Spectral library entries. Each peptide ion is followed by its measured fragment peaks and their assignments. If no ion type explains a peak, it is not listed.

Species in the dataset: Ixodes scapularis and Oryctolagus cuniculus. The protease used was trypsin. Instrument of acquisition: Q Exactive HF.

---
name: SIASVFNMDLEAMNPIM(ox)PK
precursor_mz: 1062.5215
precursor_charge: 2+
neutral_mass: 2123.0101
mass: [147.114, 173.129, 183.150, 201.125, 211.146, 226.157, 244.167, 262.120, 272.162, 327.206, 341.184, 358.182, 359.193, 391.203, 440.255, 537.344, 601.343, 651.390, 715.389, 846.428, 853.461, 917.465, 982.513, 1046.510, 1095.592, 1159.598, 1210.623, 1274.620, 1519.704, 1666.787]
abundance: [17, 73, 11, 65, 27, 15, 96, 13, 31, 37, 89, 30, 15, 71, 37, 52, 100, 12, 44, 34, 31, 50, 11, 46, 14, 46, 37, 45, 30, 34]
assignment: ["y1", "a2", "internal PI-CO", "b2", "internal PI", "y2-H2O", "y2", "internal FN", "b3", "y3-CH4SO", "b4-H2O", "internal PIM(ox)", "b4", "y3", "b5-H2O", "y5-CH4SO", "y5", "y6-CH4SO", "y6", "y7", "y8-CH4SO", "y8", "y9-CH4SO", "y9", "y10-CH4SO", "y10", "y11-CH4SO", "y11", "y13", "y14"]
Reliability: 0.99

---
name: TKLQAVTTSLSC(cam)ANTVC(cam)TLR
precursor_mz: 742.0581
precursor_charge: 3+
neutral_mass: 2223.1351
mass: [173.130, 175.120, 201.125, 230.151, 232.076, 242.151, 248.072, 288.205, 313.190, 343.236, 389.253, 412.258, 456.768, 471.300, 513.310, 532.260, 542.332, 549.286, 624.380, 641.404, 648.355, 749.403, 825.485, 843.505, 845.435, 846.423, 863.447, 912.524, 916.474, 917.464, 930.534, 934.485, 1025.608, 1043.620, 1076.502, 1077.491, 1094.517, 1112.648, 1130.655, 1163.535, 1164.529, 1181.547, 1364.660]
abundance: [9, 25, 10, 14, 6, 8, 11, 10, 11, 7, 22, 6, 7, 7, 8, 8, 9, 96, 12, 31, 71, 60, 6, 9, 21, 35, 100, 20, 16, 31, 24, 73, 6, 10, 8, 16, 40, 7, 9, 9, 21, 41, 10]
assignment: ["internal VT-CO", "y1", "internal VT", "b2", "internal C(cam)A", "internal LQ", "internal SC(cam)", "y2", "internal LQA", "b3", "y3", "internal LQAV", "b9-H2O²⁺", "b4", "b10-H2O²⁺", "y4-NH3", "b5", "y4", "b6-NH3", "b6", "y5", "y6", "b8-H2O", "b8", "y7-H2O", "y7-NH3", "y7", "b9-H2O", "y8-H2O", "y8-NH3", "b9", "y8", "b10-H2O", "b10", "y9-H2O", "y9-NH3", "y9", "b11-H2O", "b11", "y10-H2O", "y10-NH3", "y10", "y12-NH3"]
Reliability: 0.99

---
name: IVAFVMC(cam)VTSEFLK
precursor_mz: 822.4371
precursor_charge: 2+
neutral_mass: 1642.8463
mass: [120.082, 129.103, 130.087, 147.114, 171.114, 185.166, 191.119, 201.125, 213.161, 219.114, 219.151, 233.167, 247.145, 260.199, 261.161, 284.199, 292.080, 318.184, 364.154, 389.256, 391.150, 403.273, 407.268, 417.255, 431.269, 449.226, 502.343, 518.302, 530.338, 536.308, 557.770, 623.343, 724.396, 983.493, 1114.533, 1213.606, 1360.670, 1431.711]
abundance: [28, 9, 8, 11, 3, 100, 23, 2, 99, 33, 10, 2, 4, 7, 6, 68, 3, 55, 3, 10, 2, 26, 17, 19, 35, 7, 8, 3, 9, 6, 4, 25, 41, 57, 75, 38, 17, 25]
assignment: ["F immonium", "y1-H2O", "y1-NH3", "y1", "internal VA", "a2", "internal AF-CO", "internal VT", "b2", "internal AF", "internal FV-CO", "internal FL-CO", "internal FV", "y2", "internal FL", "b3", "internal MC(cam)", "internal VAF", "internal SEF", "y3-H2O", "internal VMC(cam)", "a4", "y3", "internal VAFV", "b4", "internal AFVM", "a5", "y4-H2O", "b5", "y4", "y9²⁺", "y5", "y6", "y8", "y9", "y10", "y11", "y12"]
Reliability: 0.99

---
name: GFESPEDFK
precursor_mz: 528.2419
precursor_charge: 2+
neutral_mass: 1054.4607
mass: [84.045, 84.082, 102.056, 120.082, 129.103, 130.088, 147.114, 177.103, 205.099, 294.183, 342.132, 635.308, 722.341, 834.365]
abundance: [6, 9, 6, 50, 15, 5, 8, 100, 24, 9, 5, 5, 4, 1]
assignment: ["E-H2O immonium", "K-NH3 immonium", "E immonium", "F immonium", "y1-H2O", "y1-NH3", "y1", "a2", "b2", "y2", "internal PED", "y5", "y6", "y7-NH3"]
Reliability: 0.99

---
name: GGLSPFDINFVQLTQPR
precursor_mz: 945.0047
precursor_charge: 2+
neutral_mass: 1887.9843
mass: [175.120, 185.093, 201.125, 217.135, 226.120, 228.136, 245.130, 255.147, 258.147, 272.174, 297.157, 315.168, 332.163, 360.158, 400.233, 445.249, 447.191, 473.244, 501.283, 587.288, 614.366, 656.310, 674.317, 724.413, 725.406, 742.426, 769.395, 787.403, 787.929, 841.495, 988.565, 1085.583, 1102.609, 1215.693, 1330.721, 1477.782, 1574.845]
abundance: [13, 4, 13, 23, 5, 15, 15, 8, 6, 58, 8, 15, 5, 59, 24, 14, 14, 12, 38, 8, 36, 13, 8, 4, 5, 66, 5, 5, 12, 55, 49, 7, 100, 34, 34, 12, 41]
assignment: ["y1", "internal SP", "internal LS", "internal PF-CO", "internal QP", "b3", "internal PF", "y2-NH3", "internal GLS", "y2", "b4-H2O", "b4", "internal SPF", "internal PFD", "y3", "internal LSPF", "internal SPFD", "internal PFDI", "y4", "internal PFDIN", "y5", "b7-H2O", "b7", "y6-H2O", "y6-NH3", "y6", "b8-H2O", "b8", "y13²⁺", "y7", "y8", "y9-NH3", "y9", "y10", "y11", "y12", "y13"]
Reliability: 0.99